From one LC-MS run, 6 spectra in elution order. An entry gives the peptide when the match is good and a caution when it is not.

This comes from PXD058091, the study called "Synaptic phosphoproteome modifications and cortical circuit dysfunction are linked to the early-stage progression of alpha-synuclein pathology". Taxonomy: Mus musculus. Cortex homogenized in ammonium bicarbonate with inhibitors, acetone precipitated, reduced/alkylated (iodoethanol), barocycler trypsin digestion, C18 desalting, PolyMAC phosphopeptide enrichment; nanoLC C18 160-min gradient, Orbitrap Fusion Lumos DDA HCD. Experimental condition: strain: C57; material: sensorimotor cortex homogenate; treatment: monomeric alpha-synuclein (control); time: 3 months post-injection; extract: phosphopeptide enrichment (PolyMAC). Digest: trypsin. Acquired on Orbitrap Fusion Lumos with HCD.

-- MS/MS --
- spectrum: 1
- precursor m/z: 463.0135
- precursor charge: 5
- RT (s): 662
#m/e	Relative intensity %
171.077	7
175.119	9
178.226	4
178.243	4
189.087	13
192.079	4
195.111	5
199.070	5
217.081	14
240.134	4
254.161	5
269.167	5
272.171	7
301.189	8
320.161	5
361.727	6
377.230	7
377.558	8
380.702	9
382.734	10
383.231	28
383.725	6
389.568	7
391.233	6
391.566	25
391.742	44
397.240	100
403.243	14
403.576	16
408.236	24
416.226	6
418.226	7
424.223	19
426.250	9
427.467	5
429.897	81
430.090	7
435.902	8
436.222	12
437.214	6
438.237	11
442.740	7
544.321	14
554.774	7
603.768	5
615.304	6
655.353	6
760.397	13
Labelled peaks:
  301.189 y3
  544.321 y5
  760.397 y7
  380.702 y7 2+
  217.081 b2
  603.768 b11 2+
  655.353 y6-H2O
  436.222 y8-H2O 2+
  199.070 b2-H2O
  554.774 b11-H3PO4 2+
  189.087 a2
Best match: SESHRKS[Phospho]LGSGESESESRPGK - 40%; else SES[Phospho]HRKSLGSGESESESRPGK - 20%; else SESHRKSLGS[Phospho]GESESESRPGK - 20%; else S[Phospho]ESHRKSLGSGESESESRPGK - 5%
Observed mass: 2310.031 Da

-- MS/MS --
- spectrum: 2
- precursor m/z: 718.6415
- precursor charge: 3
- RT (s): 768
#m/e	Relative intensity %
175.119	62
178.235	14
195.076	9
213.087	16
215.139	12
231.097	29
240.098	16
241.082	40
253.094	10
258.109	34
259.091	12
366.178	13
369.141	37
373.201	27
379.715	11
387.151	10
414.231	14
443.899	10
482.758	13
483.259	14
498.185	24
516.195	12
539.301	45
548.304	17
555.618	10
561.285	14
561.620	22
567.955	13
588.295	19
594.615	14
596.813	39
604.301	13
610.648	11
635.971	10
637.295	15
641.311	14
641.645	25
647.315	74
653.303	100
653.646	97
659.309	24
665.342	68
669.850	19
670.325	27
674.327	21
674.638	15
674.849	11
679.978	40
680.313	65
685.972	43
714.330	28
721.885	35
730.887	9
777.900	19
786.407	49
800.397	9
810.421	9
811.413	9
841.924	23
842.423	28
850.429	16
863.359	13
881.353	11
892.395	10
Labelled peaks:
  175.119 y1
  259.091 b2
  387.151 b3
  516.195 b4
  881.353 b7
  379.715 y6-H3PO4 2+
  588.295 y9-H3PO4 2+
  714.330 y11-H3PO4 2+
  241.082 b2-H2O
  369.141 b3-H2O
  498.185 b4-H2O
  863.359 b7-H2O
  231.097 a2
  685.972 parent-H3PO4 3+
  366.178 int. LHD
Best match: EEQELHDIHS[Phospho]TRS[Phospho]KER - 50%; else EEQELHDIHS[Phospho]T[Phospho]RSKER - 25%; else EEQELHDIHST[Phospho]RS[Phospho]KER - 10%
Observed mass: 2152.903 Da

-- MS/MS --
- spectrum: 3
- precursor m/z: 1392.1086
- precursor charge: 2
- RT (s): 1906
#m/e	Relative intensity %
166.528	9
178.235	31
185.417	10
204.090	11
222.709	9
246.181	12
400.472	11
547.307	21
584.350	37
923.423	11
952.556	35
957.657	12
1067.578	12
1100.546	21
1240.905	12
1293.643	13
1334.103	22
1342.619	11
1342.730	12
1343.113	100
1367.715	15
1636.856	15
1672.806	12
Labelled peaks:
  584.350 y5
  952.556 y9
  1067.578 y10
  1367.715 y13
  1636.856 y16
  1343.113 parent-H3PO4 2+
Best match: TQNSC[Carbamidomethyl]MEES[Phospho]PTAGDKDGPTLPSKPR - 45%; else TQNS[Phospho]C[Carbamidomethyl]MEESPTAGDKDGPTLPSKPR - 10%; else T[Phospho]QNSC[Carbamidomethyl]MEESPTAGDKDGPTLPSKPR - 5%
Observed mass: 2782.203 Da

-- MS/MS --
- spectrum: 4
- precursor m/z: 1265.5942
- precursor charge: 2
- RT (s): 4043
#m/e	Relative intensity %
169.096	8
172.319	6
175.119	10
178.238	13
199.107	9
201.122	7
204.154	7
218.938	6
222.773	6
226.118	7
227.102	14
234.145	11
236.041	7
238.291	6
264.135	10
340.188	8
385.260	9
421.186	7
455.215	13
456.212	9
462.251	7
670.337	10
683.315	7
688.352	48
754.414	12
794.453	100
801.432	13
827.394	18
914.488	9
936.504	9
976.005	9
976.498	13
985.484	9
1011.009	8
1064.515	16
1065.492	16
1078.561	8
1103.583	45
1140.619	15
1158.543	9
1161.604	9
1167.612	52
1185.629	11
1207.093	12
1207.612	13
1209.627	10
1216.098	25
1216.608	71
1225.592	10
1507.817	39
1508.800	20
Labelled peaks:
  175.119 y1
  385.260 y3
  794.453 y7
  1103.583 y10
  1507.817 y14
  754.414 y14 2+
  985.484 y18 2+
  226.118 b3
  936.504 y18-H3PO4 2+
  976.498 y18-H2O 2+
  1216.608 parent-H3PO4 2+
Best match: GAPAPS[Phospho]PPTS[Phospho]PPPLPPDPQPSPLR - 80%; else GAPAPS[Phospho]PPT[Phospho]SPPPLPPDPQPSPLR - 5%
Observed mass: 2529.174 Da

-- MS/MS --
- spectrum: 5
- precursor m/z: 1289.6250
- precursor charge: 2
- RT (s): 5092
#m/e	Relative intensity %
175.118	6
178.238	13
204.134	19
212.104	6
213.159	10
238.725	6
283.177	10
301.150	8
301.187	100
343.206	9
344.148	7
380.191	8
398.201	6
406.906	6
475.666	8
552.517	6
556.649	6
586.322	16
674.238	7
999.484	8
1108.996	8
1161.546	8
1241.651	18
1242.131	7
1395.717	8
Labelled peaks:
  204.134 y2
  301.187 y3
  586.322 y6
  213.159 b2
  283.177 y3-H2O
  398.201 y4-H2O
Best match: VLT[Phospho]PTQVMNRPSSISWDGLDPGK - 15%; else VLTPTQVMNRPSSIS[Phospho]WDGLDPGK - 15%; else VLTPTQVMNRPSS[Phospho]ISWDGLDPGK - 15%; else VLTPTQVMNRPS[Phospho]SISWDGLDPGK - 10%
Observed mass: 2577.235 Da

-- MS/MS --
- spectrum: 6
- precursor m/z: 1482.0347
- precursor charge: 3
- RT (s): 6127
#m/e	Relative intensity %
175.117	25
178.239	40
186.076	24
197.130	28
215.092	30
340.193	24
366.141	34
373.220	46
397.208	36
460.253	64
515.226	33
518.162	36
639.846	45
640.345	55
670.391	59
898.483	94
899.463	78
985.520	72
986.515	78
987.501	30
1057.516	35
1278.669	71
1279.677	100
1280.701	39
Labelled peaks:
  175.117 y1
  373.220 y3
  460.253 y4
  670.391 y6
  898.483 y8
  985.520 y9
  1278.669 y12
  639.846 y12 2+
  397.208 b4
  197.130 a2
  640.345 y12 2+ iso1
  986.515 y9 iso1
  1279.677 y12 iso1
Best match: [Gln->pyro-Glu]-QLTAC[Carbamidomethyl]PELPHNVQEILGLAQPEEPSS[Phospho]PS[Phospho]PPVSPMPLSPTR - 20%; else [Gln->pyro-Glu]-QLTAC[Carbamidomethyl]PELPHNVQEILGLAQPEEPS[Phospho]S[Phospho]PSPPVSPMPLSPTR - 20%; else [Gln->pyro-Glu]-QLTAC[Carbamidomethyl]PELPHNVQEILGLAQPEEPS[Phospho]SPS[Phospho]PPVSPMPLSPTR - 10%; else [Gln->pyro-Glu]-QLT[Phospho]AC[Carbamidomethyl]PELPHNVQEILGLAQPEEPSS[Phospho]PSPPVSPMPLSPTR - 5%
Observed mass: 4443.082 Da